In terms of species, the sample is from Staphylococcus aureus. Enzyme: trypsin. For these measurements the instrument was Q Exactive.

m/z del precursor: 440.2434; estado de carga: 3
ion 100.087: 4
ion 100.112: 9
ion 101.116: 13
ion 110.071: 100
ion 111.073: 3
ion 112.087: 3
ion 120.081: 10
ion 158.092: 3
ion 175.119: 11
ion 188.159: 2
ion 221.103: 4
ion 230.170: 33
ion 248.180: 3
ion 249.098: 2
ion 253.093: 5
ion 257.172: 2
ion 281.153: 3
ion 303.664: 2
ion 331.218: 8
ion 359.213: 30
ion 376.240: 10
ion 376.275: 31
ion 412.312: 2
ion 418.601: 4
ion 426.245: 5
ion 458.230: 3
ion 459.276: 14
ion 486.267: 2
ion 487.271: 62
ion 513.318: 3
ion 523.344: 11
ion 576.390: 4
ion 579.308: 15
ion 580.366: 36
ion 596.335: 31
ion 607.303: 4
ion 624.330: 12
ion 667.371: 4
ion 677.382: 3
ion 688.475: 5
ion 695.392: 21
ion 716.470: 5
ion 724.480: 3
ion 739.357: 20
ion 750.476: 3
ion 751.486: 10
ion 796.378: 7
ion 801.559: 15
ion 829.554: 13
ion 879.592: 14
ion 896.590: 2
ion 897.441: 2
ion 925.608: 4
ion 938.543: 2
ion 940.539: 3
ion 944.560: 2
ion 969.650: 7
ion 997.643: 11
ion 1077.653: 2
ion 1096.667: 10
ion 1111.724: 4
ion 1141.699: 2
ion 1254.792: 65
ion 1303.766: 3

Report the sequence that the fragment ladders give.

Precursor: m/z 440.2434; charge: 3+; neutral mass: 1317.708 Da.

y-ion series, C-terminus onward, starting at 19.018 (water plus a proton):
y1 376.275: +357.257 = K(+229.16)
y2 523.344: +147.069 = F
y3 580.366: +57.022 = G
y4 695.392: +115.026 = D
From the last y ion to the intact peptide (MH+): 623.32 = a gap, left open

From the N-terminus, the b series, with one proton (1.007) as its origin:
b1 359.213: +358.206 = E with the terminal +229.16
b2 487.271: +128.058 = Q
b3 624.330: +137.059 = H
b4 739.357: +115.027 = D
b5 796.378: +57.021 = G
From the final b ion to the whole peptide (MH+ minus water): 504.33 = perhaps F + K(+229.16) (order unknown)

So the match is [+229.1629]-EQHDGFK[+229.1629], and its mass works out to 1317.708 Da.

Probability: 99%
What each peak is: {"immonium H": 110.07, "immonium H isotope": 111.07, "immonium F": 120.08, "whole tag": 230.17, "internal HD": 253.09, "b3-H2O++": 303.66, "a1+": 331.22, "b1+": 359.21, "y1+": 376.28, "a2+": 459.28, "b2+": 487.27, "y2+": 523.34, "y3+": 580.37, "a3+": 596.34, "b3-NH3+": 607.30, "b3+": 624.33, "y4-H2O+": 677.38, "y4+": 695.39, "b4+": 739.36, "b5+": 796.38}